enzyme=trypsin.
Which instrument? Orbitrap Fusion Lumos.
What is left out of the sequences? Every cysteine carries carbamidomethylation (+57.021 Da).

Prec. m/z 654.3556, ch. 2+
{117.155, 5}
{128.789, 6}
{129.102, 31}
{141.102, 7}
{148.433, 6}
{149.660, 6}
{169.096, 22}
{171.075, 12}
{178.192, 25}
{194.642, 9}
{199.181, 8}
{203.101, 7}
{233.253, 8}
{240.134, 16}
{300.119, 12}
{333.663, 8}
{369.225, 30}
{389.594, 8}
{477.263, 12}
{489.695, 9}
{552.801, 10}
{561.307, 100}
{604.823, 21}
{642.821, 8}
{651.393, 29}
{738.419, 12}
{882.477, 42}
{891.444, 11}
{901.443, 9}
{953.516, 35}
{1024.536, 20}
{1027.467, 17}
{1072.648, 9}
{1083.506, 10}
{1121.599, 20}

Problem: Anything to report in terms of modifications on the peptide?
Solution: No reportable modification.

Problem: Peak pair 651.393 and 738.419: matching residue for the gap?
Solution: The observed gap, 87.026, agrees with the residue mass of serine (S), 87.032.

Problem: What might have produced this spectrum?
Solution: VSPAAGSSPGKPPR
Confidence: 99%

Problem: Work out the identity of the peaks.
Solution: y12(2+) (561.307) | y9 (882.477) | y10 (953.516) | y3 (369.225) | y6 (651.393) | b2-H2O (169.096) | y13(2+) (604.823) | y12 (1121.599) | internal PAA (240.134) | y7 (738.419) | y10(2+) (477.263) | y12-NH3(2+) (552.801)